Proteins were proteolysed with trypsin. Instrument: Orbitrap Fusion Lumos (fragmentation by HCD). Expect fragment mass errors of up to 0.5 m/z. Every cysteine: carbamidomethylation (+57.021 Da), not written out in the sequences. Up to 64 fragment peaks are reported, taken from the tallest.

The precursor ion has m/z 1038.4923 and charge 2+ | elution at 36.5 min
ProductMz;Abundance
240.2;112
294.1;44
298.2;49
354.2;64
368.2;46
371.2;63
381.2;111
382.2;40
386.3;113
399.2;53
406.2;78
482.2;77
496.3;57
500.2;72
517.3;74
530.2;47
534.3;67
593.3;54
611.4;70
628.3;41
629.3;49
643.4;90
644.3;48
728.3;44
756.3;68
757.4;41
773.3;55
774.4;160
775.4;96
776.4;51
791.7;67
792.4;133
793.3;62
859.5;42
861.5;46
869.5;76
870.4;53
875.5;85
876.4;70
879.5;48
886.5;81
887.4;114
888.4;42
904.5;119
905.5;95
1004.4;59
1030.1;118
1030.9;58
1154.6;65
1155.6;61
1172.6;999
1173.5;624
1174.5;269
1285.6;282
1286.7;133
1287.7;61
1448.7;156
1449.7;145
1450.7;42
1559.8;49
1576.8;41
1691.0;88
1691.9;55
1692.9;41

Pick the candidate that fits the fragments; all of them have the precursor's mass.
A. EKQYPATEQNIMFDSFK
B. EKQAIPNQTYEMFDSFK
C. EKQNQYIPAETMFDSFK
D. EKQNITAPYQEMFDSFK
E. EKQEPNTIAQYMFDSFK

Best fit: C
b and y ion matches: 9 for A, 8 for B, 17 for C, 10 for D and 7 for E.

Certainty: 99%
Fragment ions: 240.2 b2-H2O, 294.1 y2, 368.2 b3-H2O, 381.2 y3, 382.2 y3 isotope, 386.3 b3, 482.2 b4-H2O, 496.3 y4, 500.2 b4, 611.4 b5-NH3, 628.3 b5, 643.4 y5, 644.3 y5 isotope, 756.3 y6-H2O, 773.3 b6-H2O, 774.4 y6 or b6-NH3, 875.5 y7, 886.5 b7-H2O, 887.4 b7-NH3, 888.4 b7-NH3 isotope, 904.5 b7, 1004.4 y8, 1154.6 y10-H2O, 1172.6 y10, 1173.5 y10 isotope, 1285.6 y11, 1286.7 y11 isotope, 1448.7 y12, 1449.7 y12 isotope, 1559.8 y13-NH3, 1576.8 y13, 1691.0 y14, 1691.9 y14 isotope